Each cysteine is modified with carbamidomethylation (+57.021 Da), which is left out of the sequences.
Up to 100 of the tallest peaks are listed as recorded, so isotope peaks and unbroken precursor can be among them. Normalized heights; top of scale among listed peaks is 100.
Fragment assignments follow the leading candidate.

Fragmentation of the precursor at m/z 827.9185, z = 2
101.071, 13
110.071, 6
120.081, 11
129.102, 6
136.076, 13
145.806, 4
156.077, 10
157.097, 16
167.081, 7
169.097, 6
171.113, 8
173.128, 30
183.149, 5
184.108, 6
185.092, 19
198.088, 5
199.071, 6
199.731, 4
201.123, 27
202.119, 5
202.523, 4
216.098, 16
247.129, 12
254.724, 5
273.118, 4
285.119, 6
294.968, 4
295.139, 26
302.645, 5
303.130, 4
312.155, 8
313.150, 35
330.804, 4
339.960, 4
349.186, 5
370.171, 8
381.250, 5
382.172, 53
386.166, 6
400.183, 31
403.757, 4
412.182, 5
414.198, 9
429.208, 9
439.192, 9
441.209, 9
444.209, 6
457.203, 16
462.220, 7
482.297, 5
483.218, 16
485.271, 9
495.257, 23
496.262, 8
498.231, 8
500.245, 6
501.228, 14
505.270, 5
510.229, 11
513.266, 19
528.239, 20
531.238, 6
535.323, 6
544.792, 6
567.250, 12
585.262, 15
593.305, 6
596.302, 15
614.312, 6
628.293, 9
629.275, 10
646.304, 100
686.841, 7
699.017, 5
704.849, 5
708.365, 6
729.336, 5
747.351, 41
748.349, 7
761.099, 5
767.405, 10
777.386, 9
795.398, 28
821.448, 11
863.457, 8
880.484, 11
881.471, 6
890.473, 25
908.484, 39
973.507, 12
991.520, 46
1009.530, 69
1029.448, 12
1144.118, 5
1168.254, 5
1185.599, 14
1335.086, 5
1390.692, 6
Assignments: imm Q at 101.071, a(2) at 157.097, b(2)-H2O at 167.081, internal SL-CO at 173.128, b(2) at 185.092, internal SQ-H2O at 198.088, internal SL at 201.123, internal SQ at 216.098, y(2) at 247.129, internal SGGA at 273.118, internal SQS-H2O at 285.119, internal PSQ-H2O at 295.139, internal SQS at 303.130, internal PSQ at 313.150, internal PSGGA at 370.171, internal GPLL at 381.250, b(5) at 386.166, internal PSQS at 400.183, internal TPSQ at 414.198, a(6) at 429.208, b(6)-H2O at 439.192, internal PSGGAA at 441.209, y(4)-H2O at 444.209, b(6) at 457.203, y(4) at 462.220, a(7) at 500.245, b(7)-H2O at 510.229, internal PSQSL at 513.266, b(7) at 528.239, y(5)-H2O at 531.238, b(8)-H2O at 567.250, b(8) at 585.262, y(6)-H2O at 628.293, y(6)-NH3 at 629.275, y(6) at 646.304, y(7)-H2O at 729.336, y(7) at 747.351, y(7) M+1 at 748.349, a(10) at 767.405, b(10)-H2O at 777.386, b(10) at 795.398, a(11) at 880.484, b(11)-H2O at 890.473, b(11) at 908.484, b(12)-H2O at 991.520, b(12) at 1009.530, b(16)-H2O at 1390.692
Sequences that fit:
  SPSGGAAGPLLTPSQSLD 99%
PTMs: none; Calculated monoisotopic mass: 1653.8210 Da; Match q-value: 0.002; Residues the ladder does not order: S1-P2, S3-G5, P9-L10, P13-S14, Q15-S16, L17-D18

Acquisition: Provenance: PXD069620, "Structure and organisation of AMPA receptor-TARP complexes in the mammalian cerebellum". The origin of the sample is Sus scrofa domesticus. Sample conditions: material: cerebellar synaptosome AMPA receptor complexes; treatment: GluA4 nanobody (Nb74) pull-down. Protein cleavage by trypsin. The spectra come from Q Exactive Plus, and fragmentation was by HCD.